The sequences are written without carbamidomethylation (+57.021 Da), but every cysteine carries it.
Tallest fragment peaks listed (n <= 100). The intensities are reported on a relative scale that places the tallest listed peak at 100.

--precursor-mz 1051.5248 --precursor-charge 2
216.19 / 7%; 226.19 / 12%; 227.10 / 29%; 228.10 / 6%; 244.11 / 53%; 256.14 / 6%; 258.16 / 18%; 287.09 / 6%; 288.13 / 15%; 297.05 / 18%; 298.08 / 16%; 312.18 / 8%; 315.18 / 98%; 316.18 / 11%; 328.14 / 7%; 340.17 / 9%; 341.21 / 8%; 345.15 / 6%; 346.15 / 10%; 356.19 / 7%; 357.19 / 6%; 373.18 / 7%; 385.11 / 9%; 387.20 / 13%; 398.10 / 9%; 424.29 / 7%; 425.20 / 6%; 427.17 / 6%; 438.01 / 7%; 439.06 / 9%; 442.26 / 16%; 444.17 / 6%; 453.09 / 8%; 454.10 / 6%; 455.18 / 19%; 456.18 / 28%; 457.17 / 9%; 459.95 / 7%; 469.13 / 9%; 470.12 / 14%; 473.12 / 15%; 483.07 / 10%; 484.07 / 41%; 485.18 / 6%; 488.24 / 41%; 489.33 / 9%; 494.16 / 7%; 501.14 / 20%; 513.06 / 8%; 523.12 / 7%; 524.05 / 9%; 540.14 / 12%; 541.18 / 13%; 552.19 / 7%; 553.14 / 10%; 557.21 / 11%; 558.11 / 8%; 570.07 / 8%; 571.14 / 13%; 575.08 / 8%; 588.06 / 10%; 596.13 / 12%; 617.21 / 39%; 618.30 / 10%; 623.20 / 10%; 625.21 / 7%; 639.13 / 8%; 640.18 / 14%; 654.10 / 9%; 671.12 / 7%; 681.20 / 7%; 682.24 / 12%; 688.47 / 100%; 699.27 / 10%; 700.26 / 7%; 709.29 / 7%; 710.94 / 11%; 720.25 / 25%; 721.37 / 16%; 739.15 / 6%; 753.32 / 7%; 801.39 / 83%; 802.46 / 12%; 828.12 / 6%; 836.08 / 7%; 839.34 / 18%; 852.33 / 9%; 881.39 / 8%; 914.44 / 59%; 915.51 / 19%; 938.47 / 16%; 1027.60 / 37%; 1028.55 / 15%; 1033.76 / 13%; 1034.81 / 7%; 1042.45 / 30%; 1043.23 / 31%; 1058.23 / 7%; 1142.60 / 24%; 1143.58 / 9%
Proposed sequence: QDAWSEENDLLLAETVLR 0.99
PTMs: none
Elemental formula: C91H144N24O33
Theoretical neutral mass: 2101.0328 Da
Mass error: +1.1 ppm
Share of listed intensity explained: 53%
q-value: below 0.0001
Precursor neutral mass: 2101.035 Da
Annotation: 288.13 y2, 387.20 y3, 488.24 y4, 617.21 y5, 688.47 y6, 801.39 y7, 914.44 y8, 1027.60 y9, 1142.60 y10, 244.11 b2, 315.18 b3, 501.14 b4, 588.06 b5, 297.05 b3-H2O, 483.07 b4-H2O, 484.07 b4-NH3, 570.07 b5-H2O, 571.14 b5-NH3, 699.27 b6-H2O, 1058.23 b9-NH3, 287.09 a3, 473.12 a4, 1042.45 parent-H2O++, 485.18 b4-NH3 iso1, 489.33 y4 iso1, 618.30 y5 iso1, 802.46 y7 iso1, 915.51 y8 iso1, 1028.55 y9 iso1, 1143.58 y10 iso1

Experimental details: In terms of species, the sample is from Bacillus subtilis subsp. subtilis NCIB 3610 = ATCC 6051 = DSM 10. enzyme=trypsin. The peptide ions were fragmented by HCD. MS2 resolution: low (0.5 m/z tolerance).